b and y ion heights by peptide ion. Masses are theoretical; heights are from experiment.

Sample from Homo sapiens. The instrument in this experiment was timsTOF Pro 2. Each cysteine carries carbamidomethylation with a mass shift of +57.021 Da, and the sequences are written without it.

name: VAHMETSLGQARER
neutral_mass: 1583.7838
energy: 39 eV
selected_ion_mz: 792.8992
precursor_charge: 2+
mz_array: [304.162, 308.172, 439.212, 460.263, 531.300, 568.255, 669.302, 716.380, 756.334, 869.419, 1017.544, 1054.499, 1146.586, 1277.627, 1410.679]
intensity_array: [35, 36, 81, 40, 38, 68, 36, 21, 33, 36, 100, 68, 43, 76, 16]
ion: ["y2", "b3", "b4", "y3", "y4", "b5", "b6", "y6", "b7", "b8", "y9", "b10", "y10", "y11", "b13"]

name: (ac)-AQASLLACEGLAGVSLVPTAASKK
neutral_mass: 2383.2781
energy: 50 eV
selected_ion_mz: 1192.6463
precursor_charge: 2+
mz_array: [400.183, 513.267, 626.351, 697.388, 702.414, 801.483, 1001.599, 1043.483, 1100.667, 1470.726]
intensity_array: [32, 50, 60, 100, 28, 41, 26, 74, 32, 46]
ion: ["b4", "b5", "b6", "b7", "y7", "y8", "y10", "b10", "y11", "b15"]

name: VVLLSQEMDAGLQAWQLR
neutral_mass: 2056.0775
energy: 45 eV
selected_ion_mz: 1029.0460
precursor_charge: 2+
mz_array: [288.203, 312.228, 416.262, 425.312, 512.344, 602.341, 640.403, 673.378, 769.445, 801.437, 900.486, 914.521, 971.542, 1015.513, 1042.579, 1086.550, 1143.571, 1157.606, 1256.656, 1288.647, 1417.689, 1455.751, 1545.748, 1632.780]
intensity_array: [22, 94, 30, 60, 56, 34, 55, 100, 12, 25, 15, 21, 56, 45, 46, 28, 20, 24, 19, 30, 34, 25, 9, 39]
ion: ["y2", "b3", "y3", "b4", "b5", "y4", "b6", "y5", "b7", "y6", "b8", "y7", "y8", "b9", "y9", "b10", "b11", "y10", "b12", "y11", "y12", "b14", "y13", "y14"]

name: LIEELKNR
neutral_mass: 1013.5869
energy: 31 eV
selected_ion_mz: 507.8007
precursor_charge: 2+
mz_array: [227.175, 289.162, 356.218, 417.257, 485.261, 530.341, 598.345, 659.383, 788.426, 901.510]
intensity_array: [44, 52, 11, 60, 45, 60, 21, 40, 100, 55]
ion: ["b2", "y2", "b3", "y3", "b4", "y4", "b5", "y5", "y6", "y7"]

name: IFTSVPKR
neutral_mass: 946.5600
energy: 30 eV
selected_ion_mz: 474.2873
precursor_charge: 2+
mz_array: [400.267, 499.335, 586.367, 687.415, 834.483]
intensity_array: [35, 39, 100, 60, 68]
ion: ["y3", "y4", "y5", "y6", "y7"]

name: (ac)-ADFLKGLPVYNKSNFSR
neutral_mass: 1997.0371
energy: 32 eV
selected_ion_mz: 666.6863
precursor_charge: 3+
mz_array: [229.082, 376.150, 409.219, 489.234, 508.251, 523.262, 606.312, 610.294, 662.854, 674.351, 691.365, 738.389, 738.398, 787.435, 811.954, 852.432, 885.489, 912.470, 983.556, 1015.496, 1146.619, 1211.617, 1260.662]
intensity_array: [100, 31, 26, 12, 26, 12, 66, 66, 34, 13, 13, 48, 44, 26, 34, 14, 12, 37, 12, 60, 11, 44, 40]
ion: ["b2", "b3", "y3", "b4", "y8(2+)", "y4", "y10(2+)", "y5", "y11(2+)", "b6", "y12(2+)", "y6", "b13(2+)", "b7", "y14(2+)", "y7", "y15(2+)", "b16(2+)", "b9", "y8", "b10", "y10", "b11"]

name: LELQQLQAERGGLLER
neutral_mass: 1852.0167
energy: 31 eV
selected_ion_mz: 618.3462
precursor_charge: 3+
mz_array: [243.134, 356.218, 400.741, 417.246, 465.262, 500.780, 564.810, 621.352, 662.354, 685.381, 749.410, 805.952, 870.474]
intensity_array: [76, 100, 69, 33, 52, 12, 36, 47, 29, 67, 56, 33, 26]
ion: ["b2", "b3", "y7(2+)", "y3", "y8(2+)", "y9(2+)", "y10(2+)", "y11(2+)", "b12(2+)", "y12(2+)", "y13(2+)", "y14(2+)", "y15(2+)"]

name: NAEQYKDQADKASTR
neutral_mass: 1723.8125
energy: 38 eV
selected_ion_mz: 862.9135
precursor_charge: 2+
mz_array: [276.167, 315.130, 363.199, 434.236, 443.188, 562.331, 734.347, 748.395, 849.374, 876.453, 977.432, 991.480, 1048.469, 1119.575, 1163.496, 1282.639]
intensity_array: [27, 46, 71, 83, 19, 100, 48, 46, 44, 44, 19, 65, 42, 73, 44, 50]
ion: ["y2", "b3", "y3", "y4", "b4", "y5", "b6", "y7", "b7", "y8", "b8", "y9", "b9", "y10", "b10", "y11"]